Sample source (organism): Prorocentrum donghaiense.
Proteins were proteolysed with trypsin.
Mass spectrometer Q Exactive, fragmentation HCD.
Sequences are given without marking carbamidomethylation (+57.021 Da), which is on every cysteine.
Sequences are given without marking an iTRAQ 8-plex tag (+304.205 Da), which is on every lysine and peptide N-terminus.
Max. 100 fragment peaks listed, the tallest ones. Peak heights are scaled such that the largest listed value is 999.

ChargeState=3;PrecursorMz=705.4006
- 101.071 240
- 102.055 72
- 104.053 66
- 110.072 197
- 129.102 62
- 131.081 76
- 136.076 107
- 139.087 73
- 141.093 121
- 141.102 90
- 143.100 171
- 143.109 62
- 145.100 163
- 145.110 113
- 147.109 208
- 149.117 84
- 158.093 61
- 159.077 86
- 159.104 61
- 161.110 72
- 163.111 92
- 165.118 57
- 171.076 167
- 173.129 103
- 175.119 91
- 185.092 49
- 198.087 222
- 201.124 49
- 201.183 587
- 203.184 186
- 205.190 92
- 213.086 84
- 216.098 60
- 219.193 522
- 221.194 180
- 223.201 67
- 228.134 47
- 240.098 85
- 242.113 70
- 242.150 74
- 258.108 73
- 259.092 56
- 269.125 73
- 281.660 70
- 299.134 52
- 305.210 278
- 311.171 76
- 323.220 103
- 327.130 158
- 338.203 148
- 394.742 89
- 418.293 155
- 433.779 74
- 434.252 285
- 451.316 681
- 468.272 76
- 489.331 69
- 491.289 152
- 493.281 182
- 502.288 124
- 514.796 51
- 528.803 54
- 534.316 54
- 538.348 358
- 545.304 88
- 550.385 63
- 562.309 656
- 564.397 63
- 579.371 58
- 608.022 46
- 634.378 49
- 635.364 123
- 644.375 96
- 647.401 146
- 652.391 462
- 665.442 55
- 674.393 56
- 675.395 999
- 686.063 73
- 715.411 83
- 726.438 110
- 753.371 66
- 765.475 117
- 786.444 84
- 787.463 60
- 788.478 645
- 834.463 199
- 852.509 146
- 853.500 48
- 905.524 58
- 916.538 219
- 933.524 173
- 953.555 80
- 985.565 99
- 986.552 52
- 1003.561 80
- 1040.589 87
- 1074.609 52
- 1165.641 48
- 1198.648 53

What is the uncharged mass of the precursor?
2113.180 Da, from (m/z − 1.00728) × 3.

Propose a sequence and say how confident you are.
{"EQLIQSASTSLNSK": 0.99}

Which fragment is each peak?
101.071 [imm(Q)], 102.055 [imm(E)], 305.210 [whole tag], 434.252 [b1], 451.316 [y1], 468.272 [y6-H2O++], 534.316 [a2], 538.348 [y2], 562.309 [b2], 634.378 [y3-H2O], 635.364 [y3-NH3], 647.401 [a3], 652.391 [y3], 675.395 [b3], 765.475 [y4], 788.478 [b4], 852.509 [y5], 916.538 [b5], 953.555 [y6], 985.565 [b6-H2O], 986.552 [b6-NH3], 1003.561 [b6], 1040.589 [y7], 1074.609 [b7], 1198.648 [y9]

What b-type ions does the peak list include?
b1, b2, b3, b4, b5, b6 and b7.

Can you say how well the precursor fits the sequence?
m/z (calc) = 705.4020; error = -1.9 ppm.

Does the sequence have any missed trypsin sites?
Missed cleavages: none.

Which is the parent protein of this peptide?
Uncharacterized protein (PCOR1329_LOCUS25815, A0ABN9S3Q2, Prorocentrum cordatum), residues 16 to 29.